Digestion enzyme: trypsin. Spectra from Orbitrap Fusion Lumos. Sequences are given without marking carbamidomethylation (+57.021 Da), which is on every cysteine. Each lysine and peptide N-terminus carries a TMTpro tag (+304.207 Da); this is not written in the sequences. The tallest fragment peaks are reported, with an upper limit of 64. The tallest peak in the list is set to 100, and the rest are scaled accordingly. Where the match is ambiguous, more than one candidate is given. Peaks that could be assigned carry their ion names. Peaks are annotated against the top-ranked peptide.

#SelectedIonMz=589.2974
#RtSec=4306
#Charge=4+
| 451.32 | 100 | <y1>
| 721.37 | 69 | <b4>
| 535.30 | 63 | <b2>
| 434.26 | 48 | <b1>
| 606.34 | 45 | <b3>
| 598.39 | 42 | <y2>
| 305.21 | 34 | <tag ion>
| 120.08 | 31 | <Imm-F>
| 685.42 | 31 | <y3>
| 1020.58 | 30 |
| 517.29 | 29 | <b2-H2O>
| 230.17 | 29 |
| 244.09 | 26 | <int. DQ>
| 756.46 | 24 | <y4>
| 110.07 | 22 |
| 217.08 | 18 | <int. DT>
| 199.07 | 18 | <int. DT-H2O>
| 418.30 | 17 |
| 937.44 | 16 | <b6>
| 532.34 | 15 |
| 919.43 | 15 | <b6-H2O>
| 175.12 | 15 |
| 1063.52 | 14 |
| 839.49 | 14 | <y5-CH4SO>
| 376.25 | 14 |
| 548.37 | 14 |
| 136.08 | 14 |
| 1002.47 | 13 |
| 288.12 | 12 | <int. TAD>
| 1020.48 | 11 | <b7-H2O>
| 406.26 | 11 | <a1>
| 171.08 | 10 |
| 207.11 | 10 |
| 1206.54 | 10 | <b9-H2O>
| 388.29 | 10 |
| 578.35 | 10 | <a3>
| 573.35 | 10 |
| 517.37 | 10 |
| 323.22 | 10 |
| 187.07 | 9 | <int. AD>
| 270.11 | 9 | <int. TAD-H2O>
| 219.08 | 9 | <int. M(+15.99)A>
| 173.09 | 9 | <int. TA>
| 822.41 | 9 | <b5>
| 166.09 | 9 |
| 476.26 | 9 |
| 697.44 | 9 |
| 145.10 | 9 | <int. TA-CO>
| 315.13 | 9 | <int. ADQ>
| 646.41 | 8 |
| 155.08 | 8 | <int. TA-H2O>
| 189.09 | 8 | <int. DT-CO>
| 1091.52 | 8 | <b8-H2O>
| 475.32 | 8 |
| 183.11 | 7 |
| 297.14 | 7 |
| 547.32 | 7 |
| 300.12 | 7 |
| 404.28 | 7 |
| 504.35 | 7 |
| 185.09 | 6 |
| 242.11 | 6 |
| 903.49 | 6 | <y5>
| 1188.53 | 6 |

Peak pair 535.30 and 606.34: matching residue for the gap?
Subtraction gives 71.04, which matches the residue mass of alanine (A) (71.04).

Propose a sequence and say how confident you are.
{"ETADTDTADQVM(+15.99)ASFK": "very strong"}

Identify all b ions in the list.
b1, b2, b3, b4, b5 and b6.

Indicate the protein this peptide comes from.
Alpha-actinin-1 (Actn1, Q7TPR4), residues 819 to 834.

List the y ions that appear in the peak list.
y1, y2, y3, y4 and y5.